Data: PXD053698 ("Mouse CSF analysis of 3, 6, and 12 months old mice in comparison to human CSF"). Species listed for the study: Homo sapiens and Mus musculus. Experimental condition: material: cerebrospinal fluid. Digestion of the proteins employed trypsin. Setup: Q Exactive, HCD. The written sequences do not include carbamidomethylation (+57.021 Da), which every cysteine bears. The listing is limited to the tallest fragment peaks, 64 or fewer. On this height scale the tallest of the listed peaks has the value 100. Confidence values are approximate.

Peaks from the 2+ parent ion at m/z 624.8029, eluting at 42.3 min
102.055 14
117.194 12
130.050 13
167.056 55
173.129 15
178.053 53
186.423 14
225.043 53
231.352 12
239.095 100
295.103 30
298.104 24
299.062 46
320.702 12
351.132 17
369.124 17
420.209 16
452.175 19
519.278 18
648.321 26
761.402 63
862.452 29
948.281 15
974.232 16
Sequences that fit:
1. EGEATLEVDGTK [90%]
Elemental formula: C51H85N13O23; Calculated monoisotopic mass: 1247.5881 Da; Backbone bonds with an ion: 5 of 11; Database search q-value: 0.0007; Species: Mus musculus; Precursor neutral mass: 1247.591 Da; Order not shown by the fragments: E1-A4, D9-K12
Assigned peaks: 102.055 [a1], 298.104 [b3-18], 420.209 [y4], 519.278 [y5], 648.321 [y6], 761.402 [y7], 862.452 [y8]